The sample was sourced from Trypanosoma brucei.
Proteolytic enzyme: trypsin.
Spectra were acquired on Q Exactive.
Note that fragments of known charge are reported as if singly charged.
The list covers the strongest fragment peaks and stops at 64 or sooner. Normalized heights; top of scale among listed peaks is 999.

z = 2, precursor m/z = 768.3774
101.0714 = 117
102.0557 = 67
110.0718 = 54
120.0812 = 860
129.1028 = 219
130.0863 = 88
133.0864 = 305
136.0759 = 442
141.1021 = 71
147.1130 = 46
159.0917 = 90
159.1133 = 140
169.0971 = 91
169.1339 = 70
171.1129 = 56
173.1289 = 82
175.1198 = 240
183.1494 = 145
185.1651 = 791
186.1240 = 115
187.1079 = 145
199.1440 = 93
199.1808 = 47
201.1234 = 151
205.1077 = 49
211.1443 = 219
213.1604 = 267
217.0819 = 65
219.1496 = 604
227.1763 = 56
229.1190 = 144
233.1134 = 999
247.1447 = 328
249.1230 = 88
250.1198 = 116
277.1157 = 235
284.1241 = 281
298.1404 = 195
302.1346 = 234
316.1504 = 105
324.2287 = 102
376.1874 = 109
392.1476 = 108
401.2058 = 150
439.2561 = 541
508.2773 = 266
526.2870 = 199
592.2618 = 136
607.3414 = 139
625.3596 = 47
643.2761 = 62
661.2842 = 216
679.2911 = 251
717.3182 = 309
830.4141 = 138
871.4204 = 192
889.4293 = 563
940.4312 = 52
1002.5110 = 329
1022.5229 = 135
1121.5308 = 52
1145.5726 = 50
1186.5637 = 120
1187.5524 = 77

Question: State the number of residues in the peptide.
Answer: Peptide length = 14 residues.

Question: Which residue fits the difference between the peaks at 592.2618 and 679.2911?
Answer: Between the peaks lies a gap of 87.0293, matching serine (S), for which the residue mass is 87.0320.

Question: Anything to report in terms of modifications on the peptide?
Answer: Nope.

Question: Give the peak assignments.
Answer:
y(2)	233.1134
b(2)	247.1447
b(3)	376.1874
b(5)	592.2618
b(6)	679.2911
b(8)	889.4293
b(9)	1002.5110
y(4)-H2O	401.2058
b(6)-H2O	661.2842
b(8)-H2O	871.4204
b(11)-H2O	1186.5637
a(2)	219.1496
internal DSV-H2O	284.1241
internal IDS-H2O	298.1404
internal DSV	302.1346
internal IDS	316.1504
internal PLI	324.2287
internal FED	392.1476
internal PLID	439.2561
internal PLIDS	526.2870
internal PLIDSV	625.3596
E immonium	102.0557
F immonium	120.0812

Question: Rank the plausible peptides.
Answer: VFEDTSPLIDSVVD
Probability: 99%

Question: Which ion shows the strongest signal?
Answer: At m/z 233.1134: y(2), corresponding to the last 2 residues (VD), charge 1+.

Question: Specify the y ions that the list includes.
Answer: y2.